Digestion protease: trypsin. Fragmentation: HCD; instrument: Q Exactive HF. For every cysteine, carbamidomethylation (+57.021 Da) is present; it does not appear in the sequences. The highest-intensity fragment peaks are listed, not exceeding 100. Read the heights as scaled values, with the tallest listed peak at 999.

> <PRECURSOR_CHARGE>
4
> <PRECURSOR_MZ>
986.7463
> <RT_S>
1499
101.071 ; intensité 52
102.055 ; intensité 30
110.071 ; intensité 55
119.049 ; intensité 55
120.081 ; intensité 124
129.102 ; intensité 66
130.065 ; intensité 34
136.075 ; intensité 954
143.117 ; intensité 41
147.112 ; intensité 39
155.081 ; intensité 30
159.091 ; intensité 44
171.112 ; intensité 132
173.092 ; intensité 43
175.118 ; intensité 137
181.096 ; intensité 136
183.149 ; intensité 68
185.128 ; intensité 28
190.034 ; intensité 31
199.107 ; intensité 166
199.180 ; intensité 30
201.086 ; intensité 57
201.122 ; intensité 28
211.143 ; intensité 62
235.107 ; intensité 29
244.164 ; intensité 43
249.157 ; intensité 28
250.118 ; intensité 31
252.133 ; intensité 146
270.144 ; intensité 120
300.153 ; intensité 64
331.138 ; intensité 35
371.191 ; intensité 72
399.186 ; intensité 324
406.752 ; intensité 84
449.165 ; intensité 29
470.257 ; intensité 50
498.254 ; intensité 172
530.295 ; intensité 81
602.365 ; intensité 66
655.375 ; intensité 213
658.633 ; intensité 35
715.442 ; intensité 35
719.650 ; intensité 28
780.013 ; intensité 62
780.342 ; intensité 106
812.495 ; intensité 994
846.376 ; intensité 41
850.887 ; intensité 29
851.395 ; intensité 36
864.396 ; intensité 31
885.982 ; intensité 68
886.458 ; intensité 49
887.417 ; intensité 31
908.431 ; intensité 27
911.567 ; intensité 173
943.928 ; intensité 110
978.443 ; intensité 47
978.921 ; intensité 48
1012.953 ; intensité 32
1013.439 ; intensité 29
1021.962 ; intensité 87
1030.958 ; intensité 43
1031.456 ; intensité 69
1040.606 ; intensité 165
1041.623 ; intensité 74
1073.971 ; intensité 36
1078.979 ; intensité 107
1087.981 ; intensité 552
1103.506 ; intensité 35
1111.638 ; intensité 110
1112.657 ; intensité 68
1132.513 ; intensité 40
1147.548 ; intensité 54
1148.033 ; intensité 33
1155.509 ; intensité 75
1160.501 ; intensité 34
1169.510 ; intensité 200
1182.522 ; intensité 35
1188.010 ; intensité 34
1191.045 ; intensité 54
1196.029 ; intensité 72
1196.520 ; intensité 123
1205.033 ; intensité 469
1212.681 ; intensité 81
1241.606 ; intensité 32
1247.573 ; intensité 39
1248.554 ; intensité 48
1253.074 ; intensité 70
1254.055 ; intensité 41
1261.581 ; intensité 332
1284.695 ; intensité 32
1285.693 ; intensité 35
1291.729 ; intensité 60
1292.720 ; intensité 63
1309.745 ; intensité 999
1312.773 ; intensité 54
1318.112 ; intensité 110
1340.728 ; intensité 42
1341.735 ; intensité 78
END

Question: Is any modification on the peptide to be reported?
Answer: Negative.

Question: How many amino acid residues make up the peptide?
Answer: Number of residues: 35.

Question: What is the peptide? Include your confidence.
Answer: FGEDLFHTRPLEEEADSSNYALIPTAEVPLTNLVR, firm, 99%

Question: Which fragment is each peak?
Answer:
- y12, 1309.745
- y7, 812.495
- imm(Y), 136.075
- b19++, 1087.981
- b21++, 1205.033
- b22++, 1261.581
- PTAE internal, 399.186
- y12++, 655.375
- b20++, 1169.510
- y8, 911.567
- PTAEV internal, 498.254
- PT internal, 199.107
- y9, 1040.606
- PTA-H2O internal, 252.133
- y1, 175.118
- PT-H2O internal, 181.096
- PT-CO internal, 171.112
- imm(F), 120.081
- b21-NH3++, 1196.520
- PTA internal, 270.144
- b16++, 943.928
- b23++, 1318.112
- y10, 1111.638
- b19-H2O++, 1078.979
- b20+++ isotope, 780.342
- b18-H2O++, 1021.962
- y7++, 406.752
- y11, 1212.681
- b21-H2O++, 1196.029
- b22-NH3++, 1253.074
- b18++ isotope, 1031.456
- PL-CO internal, 183.149
- y5, 602.365
- AEV internal, 300.153
- y12-NH3, 1292.720
- b20+++, 780.013
- PL internal, 211.143
- y12-H2O, 1291.729
- EA internal, 201.086
- imm(H), 110.071
- b17-NH3++, 978.921
- b17-H2O++, 978.443
- b18++, 1030.958
- TA internal, 173.092
- b7, 846.376
- b14++ isotope, 851.395
- y6, 715.442
- b17+++, 658.633
- b20-H2O++, 1160.501
- TA-H2O internal, 155.081
- imm(E), 102.055
- b4, 449.165
- YA internal, 235.107
- b14++, 850.887
- AL internal, 185.128

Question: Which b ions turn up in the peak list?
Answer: b4, b7, b14, b16, b17, b18, b19, b20, b21, b22 and b23.

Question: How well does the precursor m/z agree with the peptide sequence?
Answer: The theoretical value, m/z 986.7483, yields a relative error of -2.0 ppm.